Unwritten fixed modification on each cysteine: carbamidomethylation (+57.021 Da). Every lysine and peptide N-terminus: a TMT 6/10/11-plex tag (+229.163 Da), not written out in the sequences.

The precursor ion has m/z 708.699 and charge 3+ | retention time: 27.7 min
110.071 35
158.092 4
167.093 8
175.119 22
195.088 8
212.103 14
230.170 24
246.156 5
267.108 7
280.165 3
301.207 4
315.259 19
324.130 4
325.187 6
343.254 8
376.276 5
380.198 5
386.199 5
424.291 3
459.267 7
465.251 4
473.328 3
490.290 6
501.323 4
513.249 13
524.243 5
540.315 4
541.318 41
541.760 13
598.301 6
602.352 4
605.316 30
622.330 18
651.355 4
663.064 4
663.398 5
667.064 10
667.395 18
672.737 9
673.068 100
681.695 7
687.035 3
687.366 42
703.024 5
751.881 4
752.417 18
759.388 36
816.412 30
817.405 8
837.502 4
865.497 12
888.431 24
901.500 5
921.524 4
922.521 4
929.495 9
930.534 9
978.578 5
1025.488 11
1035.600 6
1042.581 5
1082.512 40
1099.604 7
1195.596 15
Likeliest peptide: IM(+15.99)DPNIIGHEHYNVAR (confidence 0.99)
Molecular formula: C90[13C]4H147N26[15N]O27S
Theoretical neutral mass: 2123.0785 Da
Matched intensity: 71%
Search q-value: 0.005
Protein match: ATP synthase subunit beta (ATPase, A0AAF0Z413)
Residues the ladder does not order: P4-N5, N13-V14
Labelled peaks:
- precursor-CH4SO 3+, 687.366
- b3-CH4SO, 541.318
- y9, 1082.512
- y6, 759.388
- H immonium, 110.071
- b3, 605.316
- b5, 816.412
- y7, 888.431
- intact tag, 230.170
- y1, 175.119
- a1, 315.259
- b5-CH4SO, 752.417
- y5, 622.330
- y10, 1195.596
- int. PN, 212.103
- y9 2+, 541.760
- y8 2+, 513.249
- b6-CH4SO, 865.497
- y8, 1025.488
- b6, 929.495
- b1, 343.254
- int. GH, 195.088
- int. GH-CO, 167.093
- y4, 459.267
- int. HE, 267.108
- b8, 1099.604
- int. PNI, 325.187
- y10 2+, 598.301
- b8-CH4SO, 1035.600
- b2, 490.290
- b7-CH4SO, 978.578
- y2, 246.156
- a6, 901.500
- precursor-NH3 3+, 703.024
- b7, 1042.581
- y6 2+, 380.198
- int. GHE, 324.130
- b11 2+, 751.881
- y1-NH3, 158.092

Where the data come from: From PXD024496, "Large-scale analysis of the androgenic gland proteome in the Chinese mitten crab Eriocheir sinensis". The sample material stems from Eriocheir sinensis. Sample conditions: material: androgenic gland. The protein sample was treated with trypsin for digestion. Mass spectrometer: Q Exactive HF. Fragmentation method: HCD.